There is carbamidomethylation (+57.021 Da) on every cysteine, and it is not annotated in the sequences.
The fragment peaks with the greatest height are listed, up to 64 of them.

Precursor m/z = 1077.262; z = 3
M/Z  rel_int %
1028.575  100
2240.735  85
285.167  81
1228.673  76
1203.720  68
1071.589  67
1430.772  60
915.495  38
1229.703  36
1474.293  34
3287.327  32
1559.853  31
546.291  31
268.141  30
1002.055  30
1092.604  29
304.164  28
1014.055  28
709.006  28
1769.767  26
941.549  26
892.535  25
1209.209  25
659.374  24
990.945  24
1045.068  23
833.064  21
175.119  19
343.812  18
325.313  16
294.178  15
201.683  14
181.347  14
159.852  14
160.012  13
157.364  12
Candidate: QRPPVVSKPLTPLQEEMASLLQQIEIER
Conf.: very likely
Formula: C142H241N39O44S; Calculated monoisotopic mass: 3228.7540 Da; Bond coverage: 12 of 27; Source protein: Large ribosomal subunit protein mL46 (MRPL46, Q9H2W6); Location: 54-81
Fragment assignments:
y1+	175.119
y2+	304.164
y4+	546.291
y5+	659.374
y7+	915.495
y8+	1028.575
y10+	1228.673
y12+	1430.772
b2+	285.167
b8+	892.535
b11+	1203.720
b19++	1045.068
b2-NH3+	268.141
b20-H2O++	1092.604
parent-NH3+++	1071.589

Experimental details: Biological source: Homo sapiens. Peptide fragmentation: HCD.